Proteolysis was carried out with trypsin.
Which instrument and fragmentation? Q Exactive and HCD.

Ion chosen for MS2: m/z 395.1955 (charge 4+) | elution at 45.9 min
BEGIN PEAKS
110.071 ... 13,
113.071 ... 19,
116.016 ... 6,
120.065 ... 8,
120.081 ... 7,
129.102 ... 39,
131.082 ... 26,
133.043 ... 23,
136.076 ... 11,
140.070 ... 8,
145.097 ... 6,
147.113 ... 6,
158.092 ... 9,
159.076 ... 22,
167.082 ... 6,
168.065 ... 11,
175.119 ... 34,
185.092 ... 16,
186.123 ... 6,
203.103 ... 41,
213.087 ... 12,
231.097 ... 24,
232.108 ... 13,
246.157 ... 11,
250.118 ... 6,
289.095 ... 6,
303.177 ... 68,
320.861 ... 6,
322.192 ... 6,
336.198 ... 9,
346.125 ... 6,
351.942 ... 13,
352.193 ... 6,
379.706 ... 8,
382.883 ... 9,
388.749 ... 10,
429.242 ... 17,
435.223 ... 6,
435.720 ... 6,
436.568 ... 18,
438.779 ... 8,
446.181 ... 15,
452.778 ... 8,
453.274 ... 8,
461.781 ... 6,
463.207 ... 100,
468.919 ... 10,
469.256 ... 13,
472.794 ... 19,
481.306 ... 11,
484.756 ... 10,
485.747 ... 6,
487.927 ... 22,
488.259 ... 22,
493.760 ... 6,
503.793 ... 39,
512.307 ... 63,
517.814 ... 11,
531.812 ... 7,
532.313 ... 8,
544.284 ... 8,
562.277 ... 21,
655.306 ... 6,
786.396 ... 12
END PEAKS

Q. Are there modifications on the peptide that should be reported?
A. Yes, the peptide bears carbamidomethylation on C11.

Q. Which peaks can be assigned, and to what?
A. 463.207 is y4; 303.177 is y3; 203.103 is a2; 175.119 is y1; 231.097 is b2; 133.043 is immonium C(cam); 562.277 is y5; 446.181 is y4-NH3; 232.108 is y4 2+; 786.396 is y7-H2O; 213.087 is b2-H2O; 246.157 is y2; 158.092 is y1-NH3; 289.095 is internal-C[Carbamidomethyl]GA; 346.125 is b3

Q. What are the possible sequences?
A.
1) TEDGKDKEIVC[Carbamidomethyl]GAR	0.99

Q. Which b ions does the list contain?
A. b2 and b3.

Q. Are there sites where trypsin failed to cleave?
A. Missed after K5 and K7; count 2.